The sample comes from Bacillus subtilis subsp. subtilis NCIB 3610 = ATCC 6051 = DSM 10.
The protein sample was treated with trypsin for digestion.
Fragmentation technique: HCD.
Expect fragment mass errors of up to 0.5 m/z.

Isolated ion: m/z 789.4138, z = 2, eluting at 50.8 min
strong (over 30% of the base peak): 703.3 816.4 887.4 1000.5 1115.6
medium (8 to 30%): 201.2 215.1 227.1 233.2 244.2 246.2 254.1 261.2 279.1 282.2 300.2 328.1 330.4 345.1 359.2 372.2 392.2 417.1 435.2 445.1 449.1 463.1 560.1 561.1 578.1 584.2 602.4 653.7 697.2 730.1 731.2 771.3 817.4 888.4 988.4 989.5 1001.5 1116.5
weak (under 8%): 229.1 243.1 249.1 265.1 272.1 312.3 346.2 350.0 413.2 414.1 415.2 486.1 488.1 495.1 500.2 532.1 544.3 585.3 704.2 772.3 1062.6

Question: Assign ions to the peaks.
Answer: 246.2 (y(2)), 359.2 (y(3)), 602.4 (y(5)), 703.3 (y(6)), 816.4 (y(7)), 887.4 (y(8)), 1000.5 (y(9)), 1115.6 (y(10)), 300.2 (b(3)), 463.1 (b(4)), 229.1 (y(2)-NH3), 584.2 (y(5)-H2O), 445.1 (b(4)-H2O), 272.1 (a(3)), 435.2 (a(4)), 1062.6 (a(10)), 704.2 (y(6) M+1), 817.4 (y(7) M+1), 888.4 (y(8) M+1), 1001.5 (y(9) M+1), 1116.5 (y(10) M+1)

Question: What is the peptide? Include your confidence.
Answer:
- EGLYDIALTNELAR (very strong, 99%)

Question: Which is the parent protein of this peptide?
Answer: Prephenate decarboxylase (bacA, P39638), residues 161 to 174.

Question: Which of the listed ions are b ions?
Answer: b3 and b4.